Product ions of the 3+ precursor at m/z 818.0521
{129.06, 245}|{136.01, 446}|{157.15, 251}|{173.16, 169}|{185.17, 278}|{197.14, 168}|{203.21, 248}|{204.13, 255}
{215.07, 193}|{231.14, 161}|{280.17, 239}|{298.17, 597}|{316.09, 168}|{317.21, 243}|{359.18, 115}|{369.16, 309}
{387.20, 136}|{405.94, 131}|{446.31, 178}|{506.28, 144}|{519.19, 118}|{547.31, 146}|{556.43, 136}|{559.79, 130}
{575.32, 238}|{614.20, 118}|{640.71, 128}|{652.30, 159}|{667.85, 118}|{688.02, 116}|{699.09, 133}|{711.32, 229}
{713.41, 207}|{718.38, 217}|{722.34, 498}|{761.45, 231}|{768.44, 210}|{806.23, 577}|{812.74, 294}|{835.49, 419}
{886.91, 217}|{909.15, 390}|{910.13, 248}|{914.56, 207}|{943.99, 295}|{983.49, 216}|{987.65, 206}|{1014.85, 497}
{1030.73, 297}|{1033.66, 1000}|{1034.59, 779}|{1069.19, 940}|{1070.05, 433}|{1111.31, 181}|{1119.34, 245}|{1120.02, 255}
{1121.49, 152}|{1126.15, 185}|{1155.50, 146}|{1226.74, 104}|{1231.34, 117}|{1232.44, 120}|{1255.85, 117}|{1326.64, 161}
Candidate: (+42.01)-ATTATCTRFTDDYQLFEELGK
Posterior probability: 0.99
Mass error: +3.3 ppm; Bond coverage: 10 of 20; Protein match: Calcium/calmodulin-dependent protein kinase type II subunit gamma (Camk2g, Q923T9); Taxon: Mus musculus; Measured neutral mass: 2451.134 Da
Fragment ions:
{129.06, 245} = y1-H2O|{136.01, 446} = imm Y|{157.15, 251} = unassigned|{173.16, 169} = unassigned|{185.17, 278} = unassigned|{197.14, 168} = b2-H2O|{203.21, 248} = unassigned|{204.13, 255} = y2
{215.07, 193} = b2|{231.14, 161} = unassigned|{280.17, 239} = unassigned|{298.17, 597} = b3-H2O|{316.09, 168} = b3|{317.21, 243} = y3|{359.18, 115} = a4|{369.16, 309} = b4-H2O
{387.20, 136} = b4|{405.94, 131} = unassigned|{446.31, 178} = y4|{506.28, 144} = unassigned|{519.19, 118} = unassigned|{547.31, 146} = unassigned|{556.43, 136} = unassigned|{559.79, 130} = unassigned
{575.32, 238} = y5|{614.20, 118} = unassigned|{640.71, 128} = unassigned|{652.30, 159} = unassigned|{667.85, 118} = unassigned|{688.02, 116} = unassigned|{699.09, 133} = unassigned|{711.32, 229} = unassigned
{713.41, 207} = unassigned|{718.38, 217} = unassigned|{722.34, 498} = y6|{761.45, 231} = unassigned|{768.44, 210} = unassigned|{806.23, 577} = unassigned|{812.74, 294} = unassigned|{835.49, 419} = y7
{886.91, 217} = unassigned|{909.15, 390} = unassigned|{910.13, 248} = unassigned|{914.56, 207} = unassigned|{943.99, 295} = unassigned|{983.49, 216} = unassigned|{987.65, 206} = unassigned|{1014.85, 497} = unassigned
{1030.73, 297} = unassigned|{1033.66, 1000} = y17 2+|{1034.59, 779} = unassigned|{1069.19, 940} = y18 2+|{1070.05, 433} = unassigned|{1111.31, 181} = unassigned|{1119.34, 245} = unassigned|{1120.02, 255} = unassigned
{1121.49, 152} = unassigned|{1126.15, 185} = unassigned|{1155.50, 146} = unassigned|{1226.74, 104} = unassigned|{1231.34, 117} = unassigned|{1232.44, 120} = unassigned|{1255.85, 117} = unassigned|{1326.64, 161} = b12

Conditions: The analysed material came from Mus musculus. Sample details: strain: Swiss; material: brain synaptic membrane fraction; time: postnatal day 15. Digestion protease: trypsin. The mass spectrometer used was Orbitrap Fusion, with HCD as the fragmentation method. Low-resolution MS/MS; allow 0.5 m/z on fragment masses.